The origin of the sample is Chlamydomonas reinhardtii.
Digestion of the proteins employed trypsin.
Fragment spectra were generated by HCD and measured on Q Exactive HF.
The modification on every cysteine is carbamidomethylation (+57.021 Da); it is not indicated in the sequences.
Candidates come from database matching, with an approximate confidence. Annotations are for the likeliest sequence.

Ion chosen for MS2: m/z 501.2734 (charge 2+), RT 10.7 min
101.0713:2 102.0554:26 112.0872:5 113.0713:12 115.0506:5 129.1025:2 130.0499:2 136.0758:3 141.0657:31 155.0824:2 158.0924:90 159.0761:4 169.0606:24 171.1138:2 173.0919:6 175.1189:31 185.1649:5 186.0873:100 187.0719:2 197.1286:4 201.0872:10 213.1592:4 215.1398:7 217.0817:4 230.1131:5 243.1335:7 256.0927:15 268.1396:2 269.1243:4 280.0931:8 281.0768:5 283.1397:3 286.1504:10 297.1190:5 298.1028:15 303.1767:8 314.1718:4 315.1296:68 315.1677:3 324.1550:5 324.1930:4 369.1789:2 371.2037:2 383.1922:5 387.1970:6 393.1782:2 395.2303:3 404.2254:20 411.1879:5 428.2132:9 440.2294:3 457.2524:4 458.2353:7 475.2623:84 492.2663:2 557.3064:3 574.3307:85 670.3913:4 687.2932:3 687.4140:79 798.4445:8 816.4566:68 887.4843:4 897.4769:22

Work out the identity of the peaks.
y1 at 175.1189, y2 at 303.1767, y3 at 404.2254, y4 at 475.2623, y5 at 574.3307, y6 at 687.4140, y7 at 816.4566, b2 at 186.0873, b3 at 315.1296, b4 at 428.2132, y2-NH3 at 286.1504, y3-NH3 at 387.1970, y4-H2O at 457.2524, y4-NH3 at 458.2353, y5-NH3 at 557.3064, y6-NH3 at 670.3913, y7-H2O at 798.4445, b2-NH3 at 169.0606, b3-H2O at 297.1190, b3-NH3 at 298.1028, b4-NH3 at 411.1879, a2 at 158.0924, prec-H2O++ at 492.2663, AT-H2O internal at 155.0824, VA internal at 171.1138, AT internal at 173.0919, LV-CO internal at 185.1649, AE internal at 201.0872, LV internal at 213.1592, EL-CO internal at 215.1398, TQ internal at 230.1131, EL internal at 243.1335, AEL internal at 314.1718, imm Q at 101.0713, imm E at 102.0554, imm R-NH3 at 112.0872

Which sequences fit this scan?
NAELVATQR, probability 0.99

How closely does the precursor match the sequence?
The calculated value is m/z 501.2724, and the resulting error is +2.1 ppm.